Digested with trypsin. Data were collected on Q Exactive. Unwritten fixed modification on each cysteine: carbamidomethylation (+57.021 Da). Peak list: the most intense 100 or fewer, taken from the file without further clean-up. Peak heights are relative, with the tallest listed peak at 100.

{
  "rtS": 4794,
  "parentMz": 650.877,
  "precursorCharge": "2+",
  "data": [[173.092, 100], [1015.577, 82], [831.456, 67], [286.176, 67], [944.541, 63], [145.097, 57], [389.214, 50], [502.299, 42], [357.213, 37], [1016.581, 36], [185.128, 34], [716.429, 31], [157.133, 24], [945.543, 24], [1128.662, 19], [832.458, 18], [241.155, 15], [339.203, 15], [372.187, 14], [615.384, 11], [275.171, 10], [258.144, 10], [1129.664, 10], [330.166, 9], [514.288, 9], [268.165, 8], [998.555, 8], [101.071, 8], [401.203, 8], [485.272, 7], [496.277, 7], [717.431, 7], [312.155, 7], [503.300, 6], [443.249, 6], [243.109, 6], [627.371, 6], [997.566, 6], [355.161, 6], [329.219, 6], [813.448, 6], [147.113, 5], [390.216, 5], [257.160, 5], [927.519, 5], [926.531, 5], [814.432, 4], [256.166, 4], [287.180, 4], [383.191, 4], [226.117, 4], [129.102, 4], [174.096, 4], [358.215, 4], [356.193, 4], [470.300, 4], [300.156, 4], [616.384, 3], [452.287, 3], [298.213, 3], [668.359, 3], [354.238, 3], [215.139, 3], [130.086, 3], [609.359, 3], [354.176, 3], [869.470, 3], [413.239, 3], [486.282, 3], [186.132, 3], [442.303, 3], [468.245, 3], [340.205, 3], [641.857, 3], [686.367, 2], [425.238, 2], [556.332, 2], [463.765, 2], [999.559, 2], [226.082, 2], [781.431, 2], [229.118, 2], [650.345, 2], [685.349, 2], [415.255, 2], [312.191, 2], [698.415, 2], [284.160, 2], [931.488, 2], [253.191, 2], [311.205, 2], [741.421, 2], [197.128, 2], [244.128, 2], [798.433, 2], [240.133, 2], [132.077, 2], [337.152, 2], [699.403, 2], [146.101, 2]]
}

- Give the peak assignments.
  147.113 → y1+ +K
275.171 → y2+ +Q
389.214 → y3+ +N
502.299 → y4+ +L
615.384 → y5+ +I
716.429 → y6+ +T
831.456 → y7+ +D
944.541 → y8+ +L
1015.577 → y9+ +A
1128.662 → y10+ +I
173.092 → b2+ +TA
286.176 → b3+ +I
357.213 → b4+ +A
470.300 → b5+ +L
686.367 → b7+ +DT
129.102 → y1-H2O+
130.086 → y1-NH3+
257.160 → y2-H2O+
258.144 → y2-NH3+
372.187 → y3-NH3+
485.272 → y4-NH3+
698.415 → y6-H2O+
699.403 → y6-NH3+
813.448 → y7-H2O+
814.432 → y7-NH3+
926.531 → y8-H2O+
927.519 → y8-NH3+
463.765 → y8-H2O++
997.566 → y9-H2O+
998.555 → y9-NH3+
268.165 → b3-H2O+
339.203 → b4-H2O+
452.287 → b5-H2O+
668.359 → b7-H2O+
145.097 → a2+
329.219 → a4+
442.303 → a5+
157.133 → internal AI-CO
185.128 → internal AI
197.128 → internal TI-H2O
215.139 → internal TI
229.118 → internal LD
243.109 → internal NQ
256.166 → internal AIA
298.213 → internal IAL
300.156 → internal ALD
312.155 → internal LDT-H2O
330.166 → internal LDT
356.193 → internal LNQ
401.203 → internal ALDT
413.239 → internal IALD
443.249 → internal LDTI
101.071 → Q immonium
146.101 → a2+ iso1
174.096 → b2+ iso1
186.132 → internal AI iso1
287.180 → b3+ iso1
340.205 → b4-H2O+ iso1
358.215 → b4+ iso1
390.216 → y3+ iso1
503.300 → y4+ iso1
616.384 → y5+ iso1
717.431 → y6+ iso1
832.458 → y7+ iso1
945.543 → y8+ iso1
999.559 → y9-NH3+ iso1
1016.581 → y9+ iso1
1129.664 → y10+ iso1

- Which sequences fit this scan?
  #1 TAIALDTILNQK 99%

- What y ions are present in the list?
  y1, y2, y3, y4, y5, y6, y7, y8, y9 and y10.